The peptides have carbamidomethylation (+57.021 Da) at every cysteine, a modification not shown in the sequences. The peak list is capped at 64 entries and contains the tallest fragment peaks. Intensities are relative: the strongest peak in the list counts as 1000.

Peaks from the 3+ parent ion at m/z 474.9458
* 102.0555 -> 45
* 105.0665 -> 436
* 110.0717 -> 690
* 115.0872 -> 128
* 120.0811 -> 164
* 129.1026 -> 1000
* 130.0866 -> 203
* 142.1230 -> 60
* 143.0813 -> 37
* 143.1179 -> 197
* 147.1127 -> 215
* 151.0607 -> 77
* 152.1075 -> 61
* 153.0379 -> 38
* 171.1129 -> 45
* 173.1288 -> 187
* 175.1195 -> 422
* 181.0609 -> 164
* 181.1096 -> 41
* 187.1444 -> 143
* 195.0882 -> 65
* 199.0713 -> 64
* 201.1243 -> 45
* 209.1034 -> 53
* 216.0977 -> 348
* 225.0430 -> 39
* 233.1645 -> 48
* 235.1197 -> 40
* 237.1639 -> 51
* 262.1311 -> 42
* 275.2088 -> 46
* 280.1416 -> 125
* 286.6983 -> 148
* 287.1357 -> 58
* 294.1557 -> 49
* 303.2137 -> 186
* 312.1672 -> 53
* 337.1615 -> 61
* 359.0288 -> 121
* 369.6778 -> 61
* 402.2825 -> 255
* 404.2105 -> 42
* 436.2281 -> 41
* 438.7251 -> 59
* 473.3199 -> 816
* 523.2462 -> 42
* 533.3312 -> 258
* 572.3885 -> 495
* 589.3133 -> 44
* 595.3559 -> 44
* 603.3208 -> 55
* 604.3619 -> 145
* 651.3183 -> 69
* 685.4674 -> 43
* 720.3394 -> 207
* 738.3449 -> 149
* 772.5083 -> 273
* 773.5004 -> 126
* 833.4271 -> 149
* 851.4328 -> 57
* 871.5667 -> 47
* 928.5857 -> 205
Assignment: SQAAHGVSIVAVKR (prob. 0.99)
PTMs: none
Monoisotopic mass: 1421.8103 Da
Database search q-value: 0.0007
Precursor neutral mass: 1421.816 Da
Residues whose order the peaks leave open: S1-Q2
Fragment ions:
175.12: y1
303.21: y2
402.28: y3
473.32: y4
237.16: y4++
572.39: y5
286.70: y5++
685.47: y6
772.51: y7
871.57: y8
928.59: y9
533.33: y10++
604.36: y12++
216.10: b2
287.14: b3
651.32: b7
738.34: b8
369.68: b8++
851.43: b9
595.36: y12-H2O++
199.07: b2-NH3
720.34: b8-H2O
833.43: b9-H2O
115.09: internal-AA-CO
143.08: internal-AA
143.12: internal-VA-CO
171.11: internal-VA
173.13: internal-SI-CO
181.11: internal-AH-CO
195.09: internal-HG
201.12: internal-SI
209.10: internal-AH
280.14: internal-AAH
294.16: internal-HGV
337.16: internal-AAHG
110.07: immonium H

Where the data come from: For digestion, trypsin was used. MS2 spectra: HCD, acquired on Q Exactive.